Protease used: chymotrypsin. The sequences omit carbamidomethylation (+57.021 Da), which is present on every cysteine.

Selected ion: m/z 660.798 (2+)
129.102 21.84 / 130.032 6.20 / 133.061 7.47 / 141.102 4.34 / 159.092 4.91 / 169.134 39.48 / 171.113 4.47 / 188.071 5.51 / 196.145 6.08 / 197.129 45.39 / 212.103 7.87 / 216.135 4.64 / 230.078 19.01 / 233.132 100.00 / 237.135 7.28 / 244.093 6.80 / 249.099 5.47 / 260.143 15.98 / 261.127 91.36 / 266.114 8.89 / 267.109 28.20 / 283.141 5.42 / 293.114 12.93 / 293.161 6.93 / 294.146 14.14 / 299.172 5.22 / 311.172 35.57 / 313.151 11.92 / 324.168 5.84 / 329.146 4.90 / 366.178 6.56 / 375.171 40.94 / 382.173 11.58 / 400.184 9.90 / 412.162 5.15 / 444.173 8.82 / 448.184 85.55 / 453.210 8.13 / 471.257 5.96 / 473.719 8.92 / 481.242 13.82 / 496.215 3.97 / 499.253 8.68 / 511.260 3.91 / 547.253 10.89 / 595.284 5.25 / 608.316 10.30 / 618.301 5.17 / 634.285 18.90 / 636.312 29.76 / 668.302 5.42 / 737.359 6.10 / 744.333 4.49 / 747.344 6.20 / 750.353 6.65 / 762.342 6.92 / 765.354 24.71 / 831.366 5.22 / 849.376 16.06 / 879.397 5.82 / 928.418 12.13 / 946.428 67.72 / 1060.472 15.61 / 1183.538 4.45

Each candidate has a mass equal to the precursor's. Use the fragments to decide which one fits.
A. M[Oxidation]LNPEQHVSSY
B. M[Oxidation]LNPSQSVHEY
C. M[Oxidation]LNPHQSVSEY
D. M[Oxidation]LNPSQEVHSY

Choose B, M[Oxidation]LNPSQSVHEY. The b and y ions that match come to 6 for A, 10 for B, 6 for C and 8 for D.

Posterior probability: 99%
Ion assignments:
197.129 → b2-CH4SO
212.103 → internal NP
233.132 → a2
237.135 → internal VH
249.099 → internal HE-H2O
261.127 → b2
267.109 → internal HE
293.114 → y2-H2O
311.172 → b3-CH4SO
313.151 → internal PSQ
324.168 → internal SVH
366.178 → internal VHE
375.171 → b3
400.184 → internal PSQS
448.184 → y3
453.210 → internal SVHE
473.719 → y8 2+
499.253 → internal PSQSV
547.253 → y4
634.285 → y5
636.312 → internal PSQSVH
744.333 → y6-H2O
762.342 → y6
831.366 → y7-H2O
849.376 → y7
928.418 → y8-H2O
946.428 → y8
1060.472 → y9